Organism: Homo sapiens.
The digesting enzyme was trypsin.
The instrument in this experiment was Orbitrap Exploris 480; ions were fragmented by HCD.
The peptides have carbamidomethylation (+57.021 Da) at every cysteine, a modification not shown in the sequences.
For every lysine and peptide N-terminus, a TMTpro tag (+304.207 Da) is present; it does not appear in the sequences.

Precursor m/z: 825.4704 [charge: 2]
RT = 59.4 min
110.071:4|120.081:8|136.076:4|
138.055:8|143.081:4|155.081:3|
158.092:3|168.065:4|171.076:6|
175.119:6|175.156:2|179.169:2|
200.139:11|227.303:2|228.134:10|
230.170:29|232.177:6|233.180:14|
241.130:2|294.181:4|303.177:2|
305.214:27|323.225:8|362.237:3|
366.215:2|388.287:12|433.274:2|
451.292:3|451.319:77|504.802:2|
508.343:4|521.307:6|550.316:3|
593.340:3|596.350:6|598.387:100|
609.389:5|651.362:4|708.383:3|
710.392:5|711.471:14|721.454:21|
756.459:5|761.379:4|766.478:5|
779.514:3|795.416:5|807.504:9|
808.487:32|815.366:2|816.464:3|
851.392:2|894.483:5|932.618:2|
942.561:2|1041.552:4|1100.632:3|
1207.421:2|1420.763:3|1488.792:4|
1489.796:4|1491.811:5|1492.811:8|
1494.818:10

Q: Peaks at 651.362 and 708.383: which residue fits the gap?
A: The match is glycine (G): gap 57.021, residue mass 57.021.

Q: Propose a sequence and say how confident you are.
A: SSATGSVFTGK (prob. 0.99)

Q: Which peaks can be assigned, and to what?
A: 120.081 -> immonium F, 305.214 -> cleaved tag, 451.319 -> y1, 508.343 -> y2, 550.316 -> b3, 609.389 -> y3, 651.362 -> b4, 708.383 -> b5, 756.459 -> y4, 795.416 -> b6, 816.464 -> p-H2O(2+), 894.483 -> b7, 942.561 -> y6, 1041.552 -> b8, 1100.632 -> y8

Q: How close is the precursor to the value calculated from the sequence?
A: Calculated m/z 825.4713 implies an error of -1.1 ppm.

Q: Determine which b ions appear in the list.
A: b3, b4, b5, b6, b7 and b8.

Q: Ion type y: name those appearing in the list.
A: y1, y2, y3, y4, y6 and y8.

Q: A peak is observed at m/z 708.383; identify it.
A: m/z 708.383 is b5: the first 5 residues (SSATG), charge 1+.